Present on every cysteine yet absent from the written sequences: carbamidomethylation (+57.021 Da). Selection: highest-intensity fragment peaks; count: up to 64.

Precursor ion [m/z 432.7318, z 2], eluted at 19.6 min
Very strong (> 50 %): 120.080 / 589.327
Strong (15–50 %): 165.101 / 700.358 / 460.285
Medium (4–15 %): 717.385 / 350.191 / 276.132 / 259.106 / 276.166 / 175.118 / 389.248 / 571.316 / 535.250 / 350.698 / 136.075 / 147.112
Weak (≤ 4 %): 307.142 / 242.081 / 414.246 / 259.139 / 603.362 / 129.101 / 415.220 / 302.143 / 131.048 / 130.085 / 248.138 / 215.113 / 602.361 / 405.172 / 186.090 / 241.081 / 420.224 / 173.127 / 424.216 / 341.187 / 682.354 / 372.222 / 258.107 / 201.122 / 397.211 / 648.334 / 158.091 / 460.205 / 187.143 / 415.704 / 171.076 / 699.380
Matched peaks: y1 +R at 175.118; y2 +T at 276.166; y3 +L at 389.248; y4 +A at 460.285; y5 +E at 589.327; y6 +Q at 717.385; b2 +FQ at 276.132; b3 +E at 405.172; y1-NH3 at 158.091; y2-NH3 at 259.139; y3-NH3 at 372.222; y5-H2O at 571.316; y6-H2O at 699.380; y6-NH3 at 700.358; y6-H2O^2 at 350.191; b2-NH3 at 259.106; a2 at 248.138; parent-NH3^2 at 424.216; int QE at 258.107; imm. F at 120.080
Best candidate: FQEALTR
Conf.: high, 99%
Mods: none
Cleavages seen: 6 of 6
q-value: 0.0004
Protein's organism: Caenorhabditis elegans
Measured neutral mass: 863.449 Da

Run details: Species sampled: Caenorhabditis elegans. Sample conditions: material: embryos; treatment: heat stress (26 °C); extract: GFP-Trap immunoprecipitation. Proteins were cut into peptides with trypsin. Instrument: Orbitrap Exploris 480 (fragmentation by HCD).